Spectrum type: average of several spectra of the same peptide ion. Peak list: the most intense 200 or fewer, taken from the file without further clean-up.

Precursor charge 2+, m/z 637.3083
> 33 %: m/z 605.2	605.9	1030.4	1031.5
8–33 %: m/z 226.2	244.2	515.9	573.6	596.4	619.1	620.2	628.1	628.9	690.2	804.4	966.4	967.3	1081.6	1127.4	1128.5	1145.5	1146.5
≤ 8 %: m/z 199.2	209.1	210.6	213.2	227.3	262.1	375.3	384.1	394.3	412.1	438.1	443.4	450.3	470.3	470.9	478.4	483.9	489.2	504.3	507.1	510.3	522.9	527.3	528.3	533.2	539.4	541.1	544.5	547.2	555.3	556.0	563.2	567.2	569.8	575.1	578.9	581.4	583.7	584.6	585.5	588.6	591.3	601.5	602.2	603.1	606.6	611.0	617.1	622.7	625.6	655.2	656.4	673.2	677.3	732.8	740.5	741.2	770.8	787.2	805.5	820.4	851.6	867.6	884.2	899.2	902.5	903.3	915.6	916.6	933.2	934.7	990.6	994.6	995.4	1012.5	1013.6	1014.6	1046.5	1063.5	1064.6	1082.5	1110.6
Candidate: KDPENAPM[Oxidation]LDK (prob. 99%)
Chemical formula: C53H88N14O20S | Monoisotopic mass: 1272.6020 Da | Intensity explained: 51% | Bonds covered: 8 of 10 | Protein match: Actin-related protein 2/3 complex subunit 2 (arc2, O14241) | Protein positions: 139-149 | Protein's organism: Schizosaccharomyces pombe | Order taken from the database: P3-E4, P7-M8
Peak assignments: 226.2 -> b2-H2O | 244.2 -> b2 | 262.1 -> y2 | 375.3 -> y3 | 470.3 -> b4 | 515.9 -> y9++ | 567.2 -> b5-NH3 | 573.6 -> y10++ | 602.2 -> y5-NH3 | 619.1 -> y5 | 620.2 -> y5 isotope | 628.1 -> prec-H2O++ | 655.2 -> b6 | 690.2 -> y6 | 804.4 -> y7 | 805.5 -> y7 isotope | 1030.4 -> y9 | 1031.5 -> y9 isotope | 1127.4 -> b10 | 1128.5 -> b10 isotope | 1145.5 -> y10 | 1146.5 -> y10 isotope

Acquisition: Sample from Schizosaccharomyces pombe. Fragmentation = CID. Fragment m/z values are accurate only to about 0.5.